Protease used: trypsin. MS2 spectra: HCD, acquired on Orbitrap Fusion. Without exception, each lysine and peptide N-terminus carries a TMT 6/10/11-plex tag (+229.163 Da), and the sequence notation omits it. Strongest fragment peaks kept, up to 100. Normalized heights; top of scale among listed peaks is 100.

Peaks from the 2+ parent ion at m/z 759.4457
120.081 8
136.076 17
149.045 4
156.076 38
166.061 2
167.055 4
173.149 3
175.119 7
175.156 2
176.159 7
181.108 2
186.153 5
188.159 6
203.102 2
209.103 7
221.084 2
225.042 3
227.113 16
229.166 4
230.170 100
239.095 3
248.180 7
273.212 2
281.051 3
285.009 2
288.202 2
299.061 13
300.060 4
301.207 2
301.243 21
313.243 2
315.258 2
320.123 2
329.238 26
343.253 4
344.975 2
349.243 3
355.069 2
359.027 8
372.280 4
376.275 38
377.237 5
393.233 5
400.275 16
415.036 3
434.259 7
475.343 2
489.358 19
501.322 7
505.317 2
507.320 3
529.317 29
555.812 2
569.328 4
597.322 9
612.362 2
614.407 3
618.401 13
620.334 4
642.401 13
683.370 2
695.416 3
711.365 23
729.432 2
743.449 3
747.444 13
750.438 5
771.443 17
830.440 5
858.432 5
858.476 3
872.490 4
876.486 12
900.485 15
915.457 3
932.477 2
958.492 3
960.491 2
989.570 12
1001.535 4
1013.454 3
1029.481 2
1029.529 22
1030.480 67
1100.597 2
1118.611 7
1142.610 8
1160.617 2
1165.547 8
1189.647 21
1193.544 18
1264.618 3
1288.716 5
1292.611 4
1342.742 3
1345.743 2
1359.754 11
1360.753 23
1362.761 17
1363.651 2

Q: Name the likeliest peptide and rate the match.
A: VAELEEELK
Conf.: 99%

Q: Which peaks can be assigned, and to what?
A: 230.17 whole tag | 376.28 y1 | 529.32 b3 | 329.24 b1 | 1029.53 b7 | 301.24 a1 | 1189.65 y8 | 489.36 y2 | 771.44 b5 | 400.28 b2 | 900.49 b6 | 747.44 y4 | 642.40 b4 | 618.40 y3 | 989.57 y6 | 876.49 y5 | 1142.61 b8 | 501.32 a3 | 1118.61 y7 | 750.44 p-18(2+) | 872.49 a6 | 1001.54 a7 | 372.28 a2 | 743.45 a5 | 614.41 a4 | 858.48 y5-18 | 1100.60 y7-18 | 729.43 y4-18

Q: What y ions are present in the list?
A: y1, y2, y3, y4, y5, y6, y7 and y8.

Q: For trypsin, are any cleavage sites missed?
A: It has none.